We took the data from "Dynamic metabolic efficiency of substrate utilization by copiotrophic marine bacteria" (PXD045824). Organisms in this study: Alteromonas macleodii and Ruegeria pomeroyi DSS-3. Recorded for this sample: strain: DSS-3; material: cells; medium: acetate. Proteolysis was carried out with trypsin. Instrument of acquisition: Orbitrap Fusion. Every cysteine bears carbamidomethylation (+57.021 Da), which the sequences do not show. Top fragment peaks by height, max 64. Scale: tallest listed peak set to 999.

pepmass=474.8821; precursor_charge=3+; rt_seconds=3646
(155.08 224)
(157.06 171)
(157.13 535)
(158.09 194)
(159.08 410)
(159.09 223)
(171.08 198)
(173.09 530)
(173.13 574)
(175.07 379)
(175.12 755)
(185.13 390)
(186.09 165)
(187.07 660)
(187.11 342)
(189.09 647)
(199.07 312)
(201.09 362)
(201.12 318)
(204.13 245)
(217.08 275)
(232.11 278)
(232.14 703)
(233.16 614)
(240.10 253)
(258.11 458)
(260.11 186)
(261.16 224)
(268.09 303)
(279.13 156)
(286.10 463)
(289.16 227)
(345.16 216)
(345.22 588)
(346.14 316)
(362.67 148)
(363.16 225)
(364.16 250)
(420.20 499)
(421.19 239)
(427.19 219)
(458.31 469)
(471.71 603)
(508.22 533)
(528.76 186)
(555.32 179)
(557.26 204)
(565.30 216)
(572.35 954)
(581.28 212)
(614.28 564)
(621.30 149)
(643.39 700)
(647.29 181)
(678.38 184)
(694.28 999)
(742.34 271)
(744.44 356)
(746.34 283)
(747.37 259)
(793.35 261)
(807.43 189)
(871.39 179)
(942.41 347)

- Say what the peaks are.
  204.13 (y2), 364.16 (y3), 421.19 (y4), 508.22 (y5), 694.28 (y7), 793.35 (y8), 187.07 (b2), 258.11 (b3), 187.11 (y2-NH3), 240.10 (b3-H2O), 159.08 (a2), 345.16 (int. ALC)

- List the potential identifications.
  GEALCVVGESGCGK (confident)

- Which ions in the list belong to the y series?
  y2, y3, y4, y5, y7 and y8.